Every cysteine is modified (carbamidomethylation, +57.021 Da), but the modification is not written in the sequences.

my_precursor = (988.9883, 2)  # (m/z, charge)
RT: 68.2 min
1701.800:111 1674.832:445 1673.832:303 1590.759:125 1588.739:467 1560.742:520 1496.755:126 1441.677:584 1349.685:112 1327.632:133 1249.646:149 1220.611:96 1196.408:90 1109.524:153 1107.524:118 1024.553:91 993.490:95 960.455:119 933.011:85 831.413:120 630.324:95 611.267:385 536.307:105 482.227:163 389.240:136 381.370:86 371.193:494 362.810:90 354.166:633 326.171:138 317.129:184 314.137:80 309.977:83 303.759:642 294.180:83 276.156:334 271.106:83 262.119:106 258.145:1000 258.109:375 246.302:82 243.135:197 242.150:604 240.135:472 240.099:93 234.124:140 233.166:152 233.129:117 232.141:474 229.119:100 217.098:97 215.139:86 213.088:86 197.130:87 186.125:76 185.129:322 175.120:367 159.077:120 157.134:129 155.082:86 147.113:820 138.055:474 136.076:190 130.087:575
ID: (pyro)-QELQELNDRFANFIEK - 0.99
Formula: C88H133N23O29
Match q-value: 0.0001
Species: Equus caballus
Order taken from the database: Q1-L3, L6-D8, F10-A11
Labelled peaks: 130.087 [y1-17], 147.113 [y1], 213.088 [a2], 258.145 [y2-18], 276.156 [y2], 326.171 [a3], 354.166 [b3], 371.193 [int ELQ], 389.240 [y3], 482.227 [b4], 536.307 [y4], 611.267 [b5], 1024.553 [y8], 1109.524 [b9], 1327.632 [b11], 1349.685 [y11-17], 1441.677 [b12], 1560.742 [a13], 1588.739 [b13]

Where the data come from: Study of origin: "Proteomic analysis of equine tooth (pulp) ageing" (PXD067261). Sample origin: Equus caballus. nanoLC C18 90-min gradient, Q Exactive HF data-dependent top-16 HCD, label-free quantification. The protease used was trypsin. Instrument for these spectra: Q Exactive HF.